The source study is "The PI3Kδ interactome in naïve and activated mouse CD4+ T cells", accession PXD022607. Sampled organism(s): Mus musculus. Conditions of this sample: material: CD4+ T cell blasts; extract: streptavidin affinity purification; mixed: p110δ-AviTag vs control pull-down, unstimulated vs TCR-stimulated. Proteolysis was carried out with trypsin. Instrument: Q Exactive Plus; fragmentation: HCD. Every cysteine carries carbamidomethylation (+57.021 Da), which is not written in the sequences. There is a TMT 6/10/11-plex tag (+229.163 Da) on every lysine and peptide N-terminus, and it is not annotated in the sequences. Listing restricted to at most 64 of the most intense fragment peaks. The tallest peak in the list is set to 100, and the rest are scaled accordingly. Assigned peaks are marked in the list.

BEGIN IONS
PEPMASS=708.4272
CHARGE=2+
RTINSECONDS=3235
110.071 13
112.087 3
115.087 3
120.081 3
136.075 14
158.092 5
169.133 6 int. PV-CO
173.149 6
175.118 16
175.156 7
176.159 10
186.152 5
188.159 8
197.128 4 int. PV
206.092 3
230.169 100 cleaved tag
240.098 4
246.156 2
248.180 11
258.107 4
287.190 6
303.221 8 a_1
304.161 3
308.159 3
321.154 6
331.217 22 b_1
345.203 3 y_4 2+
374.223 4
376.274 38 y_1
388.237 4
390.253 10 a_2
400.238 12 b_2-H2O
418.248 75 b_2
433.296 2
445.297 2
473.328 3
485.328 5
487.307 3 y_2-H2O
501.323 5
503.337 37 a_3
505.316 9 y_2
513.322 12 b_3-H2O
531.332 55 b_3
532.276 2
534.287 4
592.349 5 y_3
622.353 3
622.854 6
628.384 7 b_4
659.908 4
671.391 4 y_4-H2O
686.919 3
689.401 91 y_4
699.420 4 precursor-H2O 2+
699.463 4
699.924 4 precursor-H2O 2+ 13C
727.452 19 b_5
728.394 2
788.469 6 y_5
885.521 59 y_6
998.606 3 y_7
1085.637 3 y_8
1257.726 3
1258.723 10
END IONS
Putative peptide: TSIPVPSEK
How sure: 99%
Modified residues: only the fixed ones | Error: -2.7 ppm | Intensity explained: 75% | Bonds covered: 8 of 8 | Protein match: RNA binding motif protein 6 (Rbm6, S4R1W5)